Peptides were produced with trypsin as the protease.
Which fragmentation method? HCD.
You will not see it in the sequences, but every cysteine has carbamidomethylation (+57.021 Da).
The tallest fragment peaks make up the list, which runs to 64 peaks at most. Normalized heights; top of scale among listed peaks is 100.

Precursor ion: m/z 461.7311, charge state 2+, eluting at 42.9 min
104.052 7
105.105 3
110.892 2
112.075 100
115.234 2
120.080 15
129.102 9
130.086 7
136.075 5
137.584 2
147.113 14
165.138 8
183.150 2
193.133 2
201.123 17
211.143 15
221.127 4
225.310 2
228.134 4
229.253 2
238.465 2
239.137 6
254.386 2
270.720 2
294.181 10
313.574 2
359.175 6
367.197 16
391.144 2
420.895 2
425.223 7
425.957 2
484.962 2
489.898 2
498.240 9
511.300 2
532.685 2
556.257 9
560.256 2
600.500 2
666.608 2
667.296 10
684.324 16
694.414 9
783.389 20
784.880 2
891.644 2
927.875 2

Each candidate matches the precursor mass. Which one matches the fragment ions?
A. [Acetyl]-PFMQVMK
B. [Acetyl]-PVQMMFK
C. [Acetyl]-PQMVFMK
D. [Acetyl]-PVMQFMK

Answer: B
b and y ions matched in the spectrum: 2 for A, 9 for B, 4 for C and 6 for D.

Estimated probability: 99%
Fragment assignments:
104.052: imm(M)
112.075: a1
120.080: imm(F)
129.102: y1-H2O
130.086: y1-NH3
147.113: y1
211.143: a2
221.127: b2-H2O
228.134: internal VQ
239.137: b2
294.181: y2
359.175: internal VQM
367.197: b3
391.144: internal QMM
425.223: y3
498.240: b4
556.257: y4
667.296: y5-NH3
684.324: y5
783.389: y6